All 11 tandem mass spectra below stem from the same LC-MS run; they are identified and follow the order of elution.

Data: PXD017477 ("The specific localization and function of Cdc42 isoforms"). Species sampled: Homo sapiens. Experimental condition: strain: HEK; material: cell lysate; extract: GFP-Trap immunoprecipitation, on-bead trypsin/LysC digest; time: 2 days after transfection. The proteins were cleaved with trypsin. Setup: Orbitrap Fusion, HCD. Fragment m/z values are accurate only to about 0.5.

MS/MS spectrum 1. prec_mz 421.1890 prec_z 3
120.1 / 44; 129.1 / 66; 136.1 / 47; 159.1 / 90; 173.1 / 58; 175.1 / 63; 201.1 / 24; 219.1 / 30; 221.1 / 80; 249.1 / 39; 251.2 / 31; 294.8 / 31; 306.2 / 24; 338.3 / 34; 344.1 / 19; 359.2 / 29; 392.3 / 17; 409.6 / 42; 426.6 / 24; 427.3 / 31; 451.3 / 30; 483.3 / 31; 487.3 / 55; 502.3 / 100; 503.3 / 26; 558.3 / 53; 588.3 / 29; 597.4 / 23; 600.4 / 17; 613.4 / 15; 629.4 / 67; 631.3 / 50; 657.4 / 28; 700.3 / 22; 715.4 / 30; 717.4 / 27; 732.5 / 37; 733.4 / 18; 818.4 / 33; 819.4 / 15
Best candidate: QCNREACGPAGR
Certainty: fairly high
Lower-ranked matches: nothing close
Fragment matches: y1 = 175.1; b4 = 502.3; b4+i = 503.3; y7 or b5 = 631.3

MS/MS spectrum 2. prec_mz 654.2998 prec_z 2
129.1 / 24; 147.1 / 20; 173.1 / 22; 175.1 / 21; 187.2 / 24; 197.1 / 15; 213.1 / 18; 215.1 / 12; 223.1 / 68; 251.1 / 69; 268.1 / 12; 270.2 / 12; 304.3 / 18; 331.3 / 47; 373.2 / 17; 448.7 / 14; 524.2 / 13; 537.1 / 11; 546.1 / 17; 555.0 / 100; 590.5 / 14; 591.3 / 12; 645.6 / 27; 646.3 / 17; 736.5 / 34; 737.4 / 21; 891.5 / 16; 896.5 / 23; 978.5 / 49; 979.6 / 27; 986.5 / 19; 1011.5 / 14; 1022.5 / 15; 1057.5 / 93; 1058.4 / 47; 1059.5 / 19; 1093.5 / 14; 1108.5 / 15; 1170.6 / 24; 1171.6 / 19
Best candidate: HLASQYWGCSR
Certainty: fairly high
Lower-ranked matches: nothing close
Fragment matches: y1 = 175.1; a2 = 223.1; b2 = 251.1; b3-H2O = 304.3; precursor-H2O^2 = 645.6; y8 = 986.5; y9 = 1057.5; y9+i = 1058.4; y10 = 1170.6; y10+i = 1171.6

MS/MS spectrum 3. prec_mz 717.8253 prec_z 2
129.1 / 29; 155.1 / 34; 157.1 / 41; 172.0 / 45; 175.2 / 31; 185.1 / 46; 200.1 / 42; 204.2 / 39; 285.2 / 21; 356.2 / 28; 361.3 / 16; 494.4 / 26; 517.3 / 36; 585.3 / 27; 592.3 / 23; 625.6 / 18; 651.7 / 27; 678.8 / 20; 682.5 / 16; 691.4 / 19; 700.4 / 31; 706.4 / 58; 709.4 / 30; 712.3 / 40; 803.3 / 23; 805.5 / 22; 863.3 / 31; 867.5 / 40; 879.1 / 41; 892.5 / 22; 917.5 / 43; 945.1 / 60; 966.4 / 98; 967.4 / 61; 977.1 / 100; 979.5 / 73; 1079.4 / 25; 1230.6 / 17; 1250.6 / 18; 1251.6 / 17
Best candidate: ALGNICYDSHEGR
Certainty: fairly high
Lower-ranked matches: nothing close
Fragment matches: a2 = 157.1; y1 = 175.2; b2 = 185.1; b4 = 356.2; y3 = 361.3; y5 = 585.3; y12^2 = 682.5; y6 = 700.4; y7 = 863.3; y8 = 966.4; y8+i = 967.4; y9 = 1079.4; y11 = 1250.6; y11+i = 1251.6

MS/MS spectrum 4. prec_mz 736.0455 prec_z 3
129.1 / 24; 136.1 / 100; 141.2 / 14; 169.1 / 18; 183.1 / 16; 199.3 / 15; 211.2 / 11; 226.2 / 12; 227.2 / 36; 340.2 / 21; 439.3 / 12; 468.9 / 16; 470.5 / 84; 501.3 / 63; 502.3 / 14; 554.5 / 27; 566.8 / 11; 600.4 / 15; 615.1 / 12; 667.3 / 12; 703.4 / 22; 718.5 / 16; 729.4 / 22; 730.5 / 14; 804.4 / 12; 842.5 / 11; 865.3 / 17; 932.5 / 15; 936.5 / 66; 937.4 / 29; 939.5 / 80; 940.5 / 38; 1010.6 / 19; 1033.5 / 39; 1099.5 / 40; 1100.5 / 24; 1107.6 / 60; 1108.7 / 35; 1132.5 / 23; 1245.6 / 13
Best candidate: SNCKPSTFAYPAPLEVPKEK
Certainty: fairly high
Lower-ranked matches: nothing close
Fragment matches: y1-H2O = 129.1; Imm-Y = 136.1; b9^2 = 468.9; y8^2 = 470.5; y4 = 501.3; y4+i = 502.3; y10^2 = 554.5; y5 = 600.4; y6 = 729.4; y6+i = 730.5; b15^2 = 804.4; y7 = 842.5; b8 = 865.3; b9 = 936.5; b9+i = 937.4; y8 = 939.5; y8+i = 940.5; y9 = 1010.6; b10 = 1099.5; b10+i = 1100.5; y10 = 1107.6; y10+i = 1108.7

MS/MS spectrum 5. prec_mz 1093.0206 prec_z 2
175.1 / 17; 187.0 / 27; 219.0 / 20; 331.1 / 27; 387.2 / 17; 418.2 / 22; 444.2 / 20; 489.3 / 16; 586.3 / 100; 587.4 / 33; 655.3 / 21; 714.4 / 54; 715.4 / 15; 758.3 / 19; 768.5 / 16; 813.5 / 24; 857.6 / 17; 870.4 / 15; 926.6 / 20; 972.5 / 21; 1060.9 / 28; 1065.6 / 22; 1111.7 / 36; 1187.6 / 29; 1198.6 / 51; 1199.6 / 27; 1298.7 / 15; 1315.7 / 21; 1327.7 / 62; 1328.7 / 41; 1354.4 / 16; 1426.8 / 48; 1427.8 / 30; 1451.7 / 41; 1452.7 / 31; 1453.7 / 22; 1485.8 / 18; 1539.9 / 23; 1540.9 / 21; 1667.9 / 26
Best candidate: SDQLQQAVQSQGFINYCQK
Certainty: fairly high
Lower-ranked matches: nothing close
Fragment matches: a2 = 175.1; b3 = 331.1; b4 = 444.2; y5 = 655.3; y6 = 768.5; b8 = 870.4; y8 = 972.5; y10 = 1187.6; y11-NH3 = 1298.7; y11 = 1315.7; y13 = 1485.8

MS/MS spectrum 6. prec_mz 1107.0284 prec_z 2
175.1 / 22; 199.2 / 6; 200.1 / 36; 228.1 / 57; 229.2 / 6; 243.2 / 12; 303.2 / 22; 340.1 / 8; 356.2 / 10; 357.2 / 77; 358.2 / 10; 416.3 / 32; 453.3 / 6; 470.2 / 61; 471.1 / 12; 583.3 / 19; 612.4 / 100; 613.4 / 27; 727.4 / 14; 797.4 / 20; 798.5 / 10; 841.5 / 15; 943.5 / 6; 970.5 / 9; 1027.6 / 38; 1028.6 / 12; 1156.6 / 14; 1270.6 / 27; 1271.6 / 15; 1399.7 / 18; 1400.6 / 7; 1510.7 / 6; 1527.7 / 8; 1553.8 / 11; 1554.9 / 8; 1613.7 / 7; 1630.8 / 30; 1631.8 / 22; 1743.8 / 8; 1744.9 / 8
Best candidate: NIELICQENEGENDPVLQR
Certainty: fairly high
Lower-ranked matches: nothing close
Fragment matches: y1 = 175.1; a2 = 200.1; b2 = 228.1; y2 = 303.2; b3-NH3 = 340.1; b3 = 357.2; b3+i = 358.2; y3 = 416.3; b4-NH3 = 453.3; b4 = 470.2; b4+i = 471.1; b5 = 583.3; y5 = 612.4; y5+i = 613.4; y6 = 727.4; b7-NH3 = 797.4; b7-NH3+i = 798.5; y7 = 841.5; b8 = 943.5; y8 = 970.5; y9 = 1027.6; y9+i = 1028.6; y10 = 1156.6; y11 = 1270.6; y11+i = 1271.6; y12 = 1399.7; y12+i = 1400.6; y13-NH3 = 1510.7; y13 = 1527.7; y14-NH3 = 1613.7; y14 = 1630.8; y14+i = 1631.8; y15 = 1743.8; y15+i = 1744.9

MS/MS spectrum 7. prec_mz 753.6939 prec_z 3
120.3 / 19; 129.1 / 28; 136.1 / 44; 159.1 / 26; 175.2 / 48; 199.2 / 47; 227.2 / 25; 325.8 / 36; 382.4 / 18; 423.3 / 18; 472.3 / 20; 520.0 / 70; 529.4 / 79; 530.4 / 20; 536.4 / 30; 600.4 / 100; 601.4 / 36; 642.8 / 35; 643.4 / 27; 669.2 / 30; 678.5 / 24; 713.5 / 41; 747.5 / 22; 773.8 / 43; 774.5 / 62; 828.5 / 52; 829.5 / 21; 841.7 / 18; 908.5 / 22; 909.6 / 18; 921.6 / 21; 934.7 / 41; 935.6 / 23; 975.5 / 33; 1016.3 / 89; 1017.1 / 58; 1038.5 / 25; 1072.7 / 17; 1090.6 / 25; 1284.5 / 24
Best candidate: REHINLGCDMDFDIAGPSIR
Certainty: fairly high
Lower-ranked matches: nothing close
Fragment matches: a1 = 129.1; y1 = 175.2; b5^2 = 325.8; b6^2 = 382.4; b3 = 423.3; y4 = 472.3; b9^2 = 520.0; y5 = 529.4; y5+i = 530.4; b4 = 536.4; y6 = 600.4; y6+i = 601.4; b11^2 = 642.8; y12^2 = 669.2; y7 = 713.5; b13^2 = 773.8; y8 = 828.5; y8+i = 829.5; y9 = 975.5; b9 = 1038.5; y10 = 1090.6; b11 = 1284.5

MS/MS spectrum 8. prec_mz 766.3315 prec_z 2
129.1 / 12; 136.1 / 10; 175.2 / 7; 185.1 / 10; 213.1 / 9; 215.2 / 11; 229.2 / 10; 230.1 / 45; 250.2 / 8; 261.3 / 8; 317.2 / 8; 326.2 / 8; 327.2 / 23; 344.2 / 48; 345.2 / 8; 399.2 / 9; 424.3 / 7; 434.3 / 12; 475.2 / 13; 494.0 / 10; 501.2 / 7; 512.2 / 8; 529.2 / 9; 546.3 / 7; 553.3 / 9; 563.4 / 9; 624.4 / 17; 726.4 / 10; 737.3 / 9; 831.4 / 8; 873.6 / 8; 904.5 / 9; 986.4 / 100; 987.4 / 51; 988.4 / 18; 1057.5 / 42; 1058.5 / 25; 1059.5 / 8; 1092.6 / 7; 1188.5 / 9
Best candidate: DNNMAPYYEALCK
Certainty: fairly high
Lower-ranked matches: nothing close
Fragment matches: y1-H2O = 129.1; Imm-Y = 136.1; b2-NH3 = 213.1; b2 = 230.1; y2 = 250.2; b3-H2O = 326.2; b3-NH3 = 327.2; b3 = 344.2; y4 = 434.3; b4 = 475.2; y8^2 = 494.0; b5-NH3 or y9^2 = 529.2; y5 = 563.4; y6 = 726.4; y8 = 986.4; y8+i = 987.4; y9 = 1057.5; y9+i = 1058.5; y10 = 1188.5

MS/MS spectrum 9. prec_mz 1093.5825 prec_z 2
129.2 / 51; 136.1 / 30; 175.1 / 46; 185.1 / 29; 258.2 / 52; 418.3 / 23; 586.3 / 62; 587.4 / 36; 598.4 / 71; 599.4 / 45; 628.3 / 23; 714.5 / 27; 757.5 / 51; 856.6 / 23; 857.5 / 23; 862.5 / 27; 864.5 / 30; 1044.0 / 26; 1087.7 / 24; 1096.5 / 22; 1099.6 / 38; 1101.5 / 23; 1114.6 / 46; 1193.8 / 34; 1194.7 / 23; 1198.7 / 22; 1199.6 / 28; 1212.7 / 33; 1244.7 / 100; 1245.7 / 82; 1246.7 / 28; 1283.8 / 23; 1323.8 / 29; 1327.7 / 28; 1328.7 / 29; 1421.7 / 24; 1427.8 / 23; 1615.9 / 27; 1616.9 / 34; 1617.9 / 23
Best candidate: AWLKEHVEPVFGFPQFVR
Certainty: fairly high
Lower-ranked matches: nothing close
Fragment matches: y1 = 175.1; b2 = 258.2; b5 = 628.3; b7 = 864.5; y9 = 1096.5; y10 = 1193.8; y10+i = 1194.7; y12 = 1421.7

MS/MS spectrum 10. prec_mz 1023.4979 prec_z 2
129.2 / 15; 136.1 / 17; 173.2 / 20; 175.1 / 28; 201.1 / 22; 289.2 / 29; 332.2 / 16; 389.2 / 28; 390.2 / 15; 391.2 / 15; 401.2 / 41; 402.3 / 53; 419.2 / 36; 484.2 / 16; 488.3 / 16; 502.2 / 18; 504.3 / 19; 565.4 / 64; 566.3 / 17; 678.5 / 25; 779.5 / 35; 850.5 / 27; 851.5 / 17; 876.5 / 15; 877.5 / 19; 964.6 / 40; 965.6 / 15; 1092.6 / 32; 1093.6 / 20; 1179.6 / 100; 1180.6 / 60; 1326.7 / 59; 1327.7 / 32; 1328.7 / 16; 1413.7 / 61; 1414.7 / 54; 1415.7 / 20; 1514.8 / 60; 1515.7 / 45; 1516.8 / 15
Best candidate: LCDSLTSFSQNATLYLNR
Certainty: fairly high
Lower-ranked matches: nothing close
Fragment matches: Imm-Y = 136.1; y1 = 175.1; y2 = 289.2; b3 = 332.2; a4 = 391.2; b4-H2O = 401.2; y3 = 402.3; b4 = 419.2; a5 = 504.3; y4 = 565.4; y4+i = 566.3; y5 = 678.5; y6 = 779.5; y7 = 850.5; y7+i = 851.5; y8 = 964.6; y8+i = 965.6; y9 = 1092.6; y9+i = 1093.6; y10 = 1179.6; y10+i = 1180.6; y11 = 1326.7; y11+i = 1327.7; y12 = 1413.7; y12+i = 1414.7; y13 = 1514.8; y13+i = 1515.7

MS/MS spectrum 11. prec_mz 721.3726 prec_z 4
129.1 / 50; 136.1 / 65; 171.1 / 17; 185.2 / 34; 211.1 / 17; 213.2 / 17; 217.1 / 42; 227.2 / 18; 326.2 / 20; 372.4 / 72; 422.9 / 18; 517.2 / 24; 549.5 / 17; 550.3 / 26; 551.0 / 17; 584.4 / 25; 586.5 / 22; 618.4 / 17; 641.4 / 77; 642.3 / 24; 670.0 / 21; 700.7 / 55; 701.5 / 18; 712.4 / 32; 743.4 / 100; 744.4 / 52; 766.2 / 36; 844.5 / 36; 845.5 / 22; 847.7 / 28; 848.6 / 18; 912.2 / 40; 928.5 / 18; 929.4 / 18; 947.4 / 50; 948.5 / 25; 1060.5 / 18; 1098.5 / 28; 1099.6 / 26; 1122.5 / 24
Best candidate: VLKDVKFPLMLDMYELCTPELQEK
Certainty: fairly high
Lower-ranked matches: nothing close
Fragment matches: y1-H2O = 129.1; Imm-Y = 136.1; b3^2 = 171.1; a2 = 185.2; b2 = 213.2; y6^2 = 372.4; y7^2 = 422.9; y4 = 517.2; b10^2 = 586.5; b12^2 = 700.7; y6 = 743.4; y6+i = 744.4; b13^2 = 766.2; y7 = 844.5; y7+i = 845.5; b14^2 or y14-H2O^2 = 847.7; b15^2 = 912.2; y23^3 = 928.5; y8-H2O = 929.4; y8 = 947.4; y8+i = 948.5; y9 = 1060.5